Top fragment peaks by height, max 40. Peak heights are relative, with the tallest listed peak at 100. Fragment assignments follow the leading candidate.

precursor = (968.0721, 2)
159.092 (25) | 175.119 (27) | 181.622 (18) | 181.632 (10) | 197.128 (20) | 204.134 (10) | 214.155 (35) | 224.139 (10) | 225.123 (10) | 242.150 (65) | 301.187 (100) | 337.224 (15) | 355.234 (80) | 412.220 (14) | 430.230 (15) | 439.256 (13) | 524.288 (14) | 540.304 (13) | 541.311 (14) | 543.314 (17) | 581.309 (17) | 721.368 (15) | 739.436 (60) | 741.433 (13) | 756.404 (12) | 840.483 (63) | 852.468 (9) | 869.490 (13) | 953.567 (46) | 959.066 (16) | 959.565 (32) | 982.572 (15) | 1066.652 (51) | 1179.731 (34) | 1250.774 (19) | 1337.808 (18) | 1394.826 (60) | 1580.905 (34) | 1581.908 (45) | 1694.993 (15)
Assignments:
m/z 204.134: y2 +GK
m/z 301.187: y3 +P
m/z 430.230: y4 +E
m/z 543.314: y5 +L
m/z 739.436: y7 +PV
m/z 840.483: y8 +T
m/z 953.567: y9 +I
m/z 1066.652: y10 +L
m/z 1179.731: y11 +L
m/z 1250.774: y12 +A
m/z 1337.808: y13 +S
m/z 1394.826: y14 +G
m/z 1580.905: y15 +W
m/z 242.150: b2 +QL
m/z 355.234: b3 +L
m/z 541.311: b4 +W
m/z 756.404: b7 +GSA
m/z 869.490: b8 +L
m/z 982.572: b9 +L
m/z 412.220: y4-H2O
m/z 224.139: b2-H2O
m/z 225.123: b2-NH3
m/z 337.224: b3-H2O
m/z 524.288: b4-NH3
m/z 581.309: b5-NH3
m/z 852.468: b8-NH3
m/z 214.155: a2
m/z 959.066: precursor-H2O(2+)
m/z 959.565: precursor-NH3(2+)
m/z 197.128: int. PV
m/z 439.256: int. PVLE
m/z 159.092: immonium W
m/z 1581.908: y15 13C
Rank 1: QLLWGSALLITPVLEPGK (confidence 0.99)
Mods: none
Precursor error: +2.9 ppm
Intensity explained: 90%
Bonds covered: 14 of 17
Residues the ladder does not order: Q1-L2, P12-V13, G17-K18

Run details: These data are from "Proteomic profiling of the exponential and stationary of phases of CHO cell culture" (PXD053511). The sample was prepared from Cricetulus griseus. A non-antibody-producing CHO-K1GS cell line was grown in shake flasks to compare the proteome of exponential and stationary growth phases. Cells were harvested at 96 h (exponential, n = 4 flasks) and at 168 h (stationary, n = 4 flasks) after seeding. Recorded for this sample: strain: CHO-K1GS (non-antibody producing); material: cell pellet; medium: CD FortiCHO with 4 mM L-glutamine; treatment: cycloheximide before harvest; dose: 100 µg/ml for 5 min; time: 96 h (exponential phase). Peptides were produced with trypsin as the protease. Mass spectrometer Orbitrap Eclipse, fragmentation HCD.